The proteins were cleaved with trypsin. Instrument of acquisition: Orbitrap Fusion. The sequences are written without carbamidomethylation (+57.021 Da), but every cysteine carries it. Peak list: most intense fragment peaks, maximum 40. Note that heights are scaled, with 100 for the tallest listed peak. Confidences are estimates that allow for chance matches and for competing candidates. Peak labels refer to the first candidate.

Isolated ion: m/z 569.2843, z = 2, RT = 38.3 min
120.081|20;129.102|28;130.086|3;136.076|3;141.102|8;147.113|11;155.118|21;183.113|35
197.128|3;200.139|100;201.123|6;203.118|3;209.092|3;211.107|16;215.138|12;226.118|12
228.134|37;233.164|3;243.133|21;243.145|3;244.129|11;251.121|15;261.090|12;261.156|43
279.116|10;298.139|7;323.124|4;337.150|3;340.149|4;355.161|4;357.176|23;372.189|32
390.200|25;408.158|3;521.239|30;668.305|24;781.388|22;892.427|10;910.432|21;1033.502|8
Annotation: 147.113 (y1 +K); 261.156 (y2 +N); 390.200 (y3 +E); 521.239 (y4 +M); 668.305 (y5 +F); 781.388 (y6 +L); 910.432 (y7 +E); 228.134 (b2 +NL); 357.176 (b3 +E); 129.102 (y1-H2O); 130.086 (y1-NH3); 243.145 (y2-H2O); 244.129 (y2-NH3); 372.189 (y3-H2O); 892.427 (y7-H2O); 211.107 (b2-NH3); 340.149 (b3-NH3); 200.139 (a2); 215.138 (internal-LE-CO); 243.133 (internal-LE); 251.121 (internal-FM-CO); 261.090 (internal-ME); 279.116 (internal-FM); 408.158 (internal-FME); 120.081 (imm. F)
Matches:
#1 NLELFMENK: near certain
Mods: none
Calculated mass: 1136.5536 Da
Mass error: +0.4 ppm
Explained intensity: 81%
Cleavages seen: 7 of 8
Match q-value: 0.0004
Order taken from the database: N1-L2